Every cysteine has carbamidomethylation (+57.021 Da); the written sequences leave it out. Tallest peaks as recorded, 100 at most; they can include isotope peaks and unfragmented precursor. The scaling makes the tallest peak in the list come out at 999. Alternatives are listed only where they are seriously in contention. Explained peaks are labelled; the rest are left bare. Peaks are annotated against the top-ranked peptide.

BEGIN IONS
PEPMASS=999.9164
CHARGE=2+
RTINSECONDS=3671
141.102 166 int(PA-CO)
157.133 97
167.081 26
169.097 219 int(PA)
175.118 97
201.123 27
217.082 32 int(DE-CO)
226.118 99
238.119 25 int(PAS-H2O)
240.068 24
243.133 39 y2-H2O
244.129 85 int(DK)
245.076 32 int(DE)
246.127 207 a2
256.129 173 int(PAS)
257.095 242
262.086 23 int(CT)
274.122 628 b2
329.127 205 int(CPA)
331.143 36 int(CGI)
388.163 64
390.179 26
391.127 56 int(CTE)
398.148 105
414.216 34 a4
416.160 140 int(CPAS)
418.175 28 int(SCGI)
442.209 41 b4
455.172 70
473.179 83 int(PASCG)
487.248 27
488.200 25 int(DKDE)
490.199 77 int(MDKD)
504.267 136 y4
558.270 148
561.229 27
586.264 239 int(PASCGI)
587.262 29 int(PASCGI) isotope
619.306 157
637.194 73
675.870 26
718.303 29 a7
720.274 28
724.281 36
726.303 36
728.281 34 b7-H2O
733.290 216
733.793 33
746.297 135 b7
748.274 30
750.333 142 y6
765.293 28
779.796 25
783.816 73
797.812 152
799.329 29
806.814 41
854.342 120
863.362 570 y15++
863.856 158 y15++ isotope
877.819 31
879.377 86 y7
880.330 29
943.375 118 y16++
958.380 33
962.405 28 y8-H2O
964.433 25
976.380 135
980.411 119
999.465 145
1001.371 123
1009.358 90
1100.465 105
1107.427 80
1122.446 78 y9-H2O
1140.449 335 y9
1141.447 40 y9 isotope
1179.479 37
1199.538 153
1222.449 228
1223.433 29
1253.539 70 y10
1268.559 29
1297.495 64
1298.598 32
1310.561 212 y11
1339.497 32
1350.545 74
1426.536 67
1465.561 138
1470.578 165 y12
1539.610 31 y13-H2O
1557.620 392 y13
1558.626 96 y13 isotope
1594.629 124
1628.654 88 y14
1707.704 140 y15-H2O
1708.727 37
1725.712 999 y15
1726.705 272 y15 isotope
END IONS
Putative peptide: ICPASCGICTEMDKDEL
Reliability: 99%
Mods: only the fixed ones
Formula: C79H131N21O31S4
Precursor error: -1.0 ppm
Intensity explained: 63%
Bond coverage: 11 of 16
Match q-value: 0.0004

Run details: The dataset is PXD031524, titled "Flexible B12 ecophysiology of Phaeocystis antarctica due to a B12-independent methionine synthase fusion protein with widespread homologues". Sampled organism(s): Phaeocystis antarctica. The protein sample was treated with trypsin for digestion. Data were collected on Q Exactive.